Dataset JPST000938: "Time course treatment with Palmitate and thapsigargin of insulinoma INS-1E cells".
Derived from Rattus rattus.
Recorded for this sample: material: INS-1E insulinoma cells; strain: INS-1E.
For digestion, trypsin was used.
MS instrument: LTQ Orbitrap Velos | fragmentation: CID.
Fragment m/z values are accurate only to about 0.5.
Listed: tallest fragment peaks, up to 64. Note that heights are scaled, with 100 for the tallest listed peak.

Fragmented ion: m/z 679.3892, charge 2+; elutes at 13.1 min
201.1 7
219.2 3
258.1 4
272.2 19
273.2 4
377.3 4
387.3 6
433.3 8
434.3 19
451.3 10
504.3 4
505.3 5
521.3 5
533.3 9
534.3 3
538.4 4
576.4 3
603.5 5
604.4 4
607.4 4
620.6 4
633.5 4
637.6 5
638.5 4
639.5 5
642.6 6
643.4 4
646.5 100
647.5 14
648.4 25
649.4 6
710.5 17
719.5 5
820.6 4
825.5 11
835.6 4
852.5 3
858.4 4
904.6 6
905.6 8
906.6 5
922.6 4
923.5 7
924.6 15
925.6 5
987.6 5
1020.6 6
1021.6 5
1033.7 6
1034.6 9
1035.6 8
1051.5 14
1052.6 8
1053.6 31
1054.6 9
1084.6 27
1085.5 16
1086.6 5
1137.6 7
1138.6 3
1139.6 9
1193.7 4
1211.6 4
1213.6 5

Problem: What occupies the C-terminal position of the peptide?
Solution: Lysine, i.e. K.

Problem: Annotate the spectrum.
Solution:
648.4 → b3
434.3 → b1
710.5 → y4
924.6 → y6
825.5 → y5
451.3 → y1
533.3 → b2
433.3 → y1-H2O
649.4 → b3 isotope
639.5 → y3
719.5 → b4
505.3 → a2
925.6 → y6 isotope
521.3 → y2-NH3
538.4 → y2
820.6 → b5
534.3 → b2 isotope

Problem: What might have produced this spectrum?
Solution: {"(itraq8)-EVDATSK(itraq8)": "99%"}

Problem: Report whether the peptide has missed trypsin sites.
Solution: Missed sites: 0.